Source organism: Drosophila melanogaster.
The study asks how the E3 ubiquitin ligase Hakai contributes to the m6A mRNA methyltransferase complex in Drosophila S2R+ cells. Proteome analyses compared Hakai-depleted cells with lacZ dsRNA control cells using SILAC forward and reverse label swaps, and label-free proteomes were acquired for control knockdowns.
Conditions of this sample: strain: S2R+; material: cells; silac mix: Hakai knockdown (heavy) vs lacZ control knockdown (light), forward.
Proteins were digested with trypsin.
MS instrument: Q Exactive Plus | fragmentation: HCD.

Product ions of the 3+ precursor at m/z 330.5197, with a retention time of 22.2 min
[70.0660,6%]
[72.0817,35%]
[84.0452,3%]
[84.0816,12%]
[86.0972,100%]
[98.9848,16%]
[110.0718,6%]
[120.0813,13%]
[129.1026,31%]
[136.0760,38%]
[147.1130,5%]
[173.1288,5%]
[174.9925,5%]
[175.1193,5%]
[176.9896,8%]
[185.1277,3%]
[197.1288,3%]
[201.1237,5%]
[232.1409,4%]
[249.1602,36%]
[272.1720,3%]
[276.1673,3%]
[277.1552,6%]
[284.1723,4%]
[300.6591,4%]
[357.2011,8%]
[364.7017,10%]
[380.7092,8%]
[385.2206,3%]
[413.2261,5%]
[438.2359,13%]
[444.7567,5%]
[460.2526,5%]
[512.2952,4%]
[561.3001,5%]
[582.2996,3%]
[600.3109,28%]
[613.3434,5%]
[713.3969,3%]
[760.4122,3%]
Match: LYISQTHK (prob. 99%)
Mods: none
Formula: C45H72N12O13
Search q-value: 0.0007
Measured neutral mass: 988.537 Da
Identified fragments:
[70.0660,6%] = ?
[72.0817,35%] = ?
[84.0452,3%] = immonium Q-NH3
[84.0816,12%] = immonium K-NH3
[86.0972,100%] = immonium L/I
[98.9848,16%] = ?
[110.0718,6%] = immonium H
[120.0813,13%] = ?
[129.1026,31%] = y1-H2O
[136.0760,38%] = immonium Y
[147.1130,5%] = y1
[173.1288,5%] = internal IS-CO
[174.9925,5%] = ?
[175.1193,5%] = ?
[176.9896,8%] = ?
[185.1277,3%] = ?
[197.1288,3%] = ?
[201.1237,5%] = internal IS
[232.1409,4%] = ?
[249.1602,36%] = a2
[272.1720,3%] = ?
[276.1673,3%] = ?
[277.1552,6%] = b2
[284.1723,4%] = y2
[300.6591,4%] = y5^2
[357.2011,8%] = y6^2
[364.7017,10%] = ?
[380.7092,8%] = ?
[385.2206,3%] = y3
[413.2261,5%] = ?
[438.2359,13%] = ?
[444.7567,5%] = ?
[460.2526,5%] = ?
[512.2952,4%] = ?
[561.3001,5%] = ?
[582.2996,3%] = y5-H2O
[600.3109,28%] = y5
[613.3434,5%] = ?
[713.3969,3%] = y6
[760.4122,3%] = ?